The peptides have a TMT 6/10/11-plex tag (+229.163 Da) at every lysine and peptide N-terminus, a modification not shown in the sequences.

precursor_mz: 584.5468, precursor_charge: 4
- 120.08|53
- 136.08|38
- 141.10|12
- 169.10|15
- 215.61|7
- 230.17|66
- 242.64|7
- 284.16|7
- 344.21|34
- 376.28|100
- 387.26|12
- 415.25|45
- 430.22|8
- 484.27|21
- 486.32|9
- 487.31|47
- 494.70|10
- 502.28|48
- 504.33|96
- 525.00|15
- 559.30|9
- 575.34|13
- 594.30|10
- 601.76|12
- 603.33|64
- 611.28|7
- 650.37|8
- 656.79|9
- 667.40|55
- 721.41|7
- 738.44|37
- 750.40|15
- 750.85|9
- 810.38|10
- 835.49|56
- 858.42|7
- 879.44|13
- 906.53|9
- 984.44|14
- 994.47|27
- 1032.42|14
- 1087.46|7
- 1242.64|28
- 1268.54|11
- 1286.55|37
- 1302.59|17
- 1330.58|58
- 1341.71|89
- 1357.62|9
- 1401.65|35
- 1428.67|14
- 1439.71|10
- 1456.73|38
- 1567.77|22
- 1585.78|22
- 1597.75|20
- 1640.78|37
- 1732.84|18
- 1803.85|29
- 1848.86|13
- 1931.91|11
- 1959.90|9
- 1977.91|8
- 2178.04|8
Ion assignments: -
Assignment: no peptide assigned
Measured neutral mass: 2334.158 Da

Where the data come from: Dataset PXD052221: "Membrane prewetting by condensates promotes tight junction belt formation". Sample species: Canis lupus familiaris. Sample conditions: strain: MDCK-II. Peptides were generated by digestion with trypsin. Acquisition instrument: Orbitrap Fusion Lumos.